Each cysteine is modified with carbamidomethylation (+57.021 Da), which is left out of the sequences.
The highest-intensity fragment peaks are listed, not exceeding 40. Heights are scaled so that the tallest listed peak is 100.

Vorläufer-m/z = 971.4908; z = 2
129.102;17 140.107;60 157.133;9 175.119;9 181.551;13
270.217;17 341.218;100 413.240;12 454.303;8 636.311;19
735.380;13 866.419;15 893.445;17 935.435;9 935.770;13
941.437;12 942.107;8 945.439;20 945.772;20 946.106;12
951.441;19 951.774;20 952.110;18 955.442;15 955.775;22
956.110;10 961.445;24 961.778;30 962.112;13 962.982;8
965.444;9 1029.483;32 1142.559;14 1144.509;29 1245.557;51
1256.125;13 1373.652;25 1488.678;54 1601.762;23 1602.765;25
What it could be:
  GVK[Propionyl]IDKTDYMVGSYGPR (confidence 90%)
Monoisotopic mass: 1940.9666 Da | Bonds covered: 11 of 16 | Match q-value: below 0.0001 | Species: Homo sapiens | Stretches of unproven order: G1-V2, G12-P16
Fragment matches: 175.119 y_1, 636.311 y_6, 735.380 y_7, 866.419 y_8, 1029.483 y_9, 1144.509 y_10, 1245.557 y_11, 1373.652 y_12, 1488.678 y_13, 1601.762 y_14, 893.445 y_15^2, 341.218 b_3, 454.303 b_4, 129.102 a_2, 962.982 p-17^2, 413.240 int. K[Propionyl]ID, 1602.765 y_14 iso1

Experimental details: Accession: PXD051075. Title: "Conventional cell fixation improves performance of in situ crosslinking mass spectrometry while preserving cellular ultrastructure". Species listed for the study: Escherichia coli and Homo sapiens. Recorded for this sample: strain: A549; material: cells; treatment: no fixation; dose: 1 mM labeling reagent; time: 30 min labeling; medium: Ham's F-12K with 10% FBS. Digested with trypsin. How were the spectra acquired? On Orbitrap Eclipse, using HCD.